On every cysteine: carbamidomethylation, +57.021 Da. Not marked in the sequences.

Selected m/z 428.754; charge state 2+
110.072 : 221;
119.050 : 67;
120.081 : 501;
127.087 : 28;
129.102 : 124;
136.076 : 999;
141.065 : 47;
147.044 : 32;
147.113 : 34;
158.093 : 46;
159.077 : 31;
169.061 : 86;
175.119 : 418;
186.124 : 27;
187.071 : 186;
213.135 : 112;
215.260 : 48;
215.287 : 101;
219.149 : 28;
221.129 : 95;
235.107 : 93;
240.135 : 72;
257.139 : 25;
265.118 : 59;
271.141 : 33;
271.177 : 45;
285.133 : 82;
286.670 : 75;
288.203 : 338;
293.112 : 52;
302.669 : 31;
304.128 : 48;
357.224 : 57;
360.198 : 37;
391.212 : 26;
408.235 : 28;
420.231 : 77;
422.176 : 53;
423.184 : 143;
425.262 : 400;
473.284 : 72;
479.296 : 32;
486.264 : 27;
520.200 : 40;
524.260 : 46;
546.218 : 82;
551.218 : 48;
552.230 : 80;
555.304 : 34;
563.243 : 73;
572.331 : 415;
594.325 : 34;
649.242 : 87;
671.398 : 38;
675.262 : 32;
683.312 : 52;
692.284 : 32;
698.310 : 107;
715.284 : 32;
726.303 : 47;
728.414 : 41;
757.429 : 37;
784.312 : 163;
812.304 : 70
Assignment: VGNILGQR (90%)
Theoretical neutral mass: 855.4926 Da
Backbone bonds with an ion: 5 of 7
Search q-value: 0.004
Protein match: D-3-phosphoglycerate dehydrogenase (LOC100841053, I1I7I4)
Protein positions: 569-576
Organism: Brachypodium distachyon
Residues the ladder does not order: G2-N3, G6-Q7
Fragment annotation:
| m/z | ion |
|---|---|
| 129.102 | a2 |
| 158.093 | y1-NH3 |
| 175.119 | y1 |
| 271.141 | b3 |
| 360.198 | y3 |
| 473.284 | y4 |
| 479.296 | b5-H2O |
| 757.429 | y7 |

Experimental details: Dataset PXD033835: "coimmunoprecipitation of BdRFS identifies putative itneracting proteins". The sample is from Brachypodium distachyon. The study looks for proteins that interact with the Brachypodium distachyon Regulator of Stress and Flowering protein (BdRFS) in healthy leaf tissue. An N-terminally His-SUMO-tagged BdRFS, truncated by its first 45 residues to make it soluble, was used as bait for co-immunoprecipitation, and the eluted proteins were identified by LC-MS/MS. The sample: material: leaf; health: healthy; extract: co-immunoprecipitation eluate, in-gel trypsin digest. Protein digestion was performed with trypsin. The mass spectrometer used was Q Exactive HF, with HCD as the fragmentation method.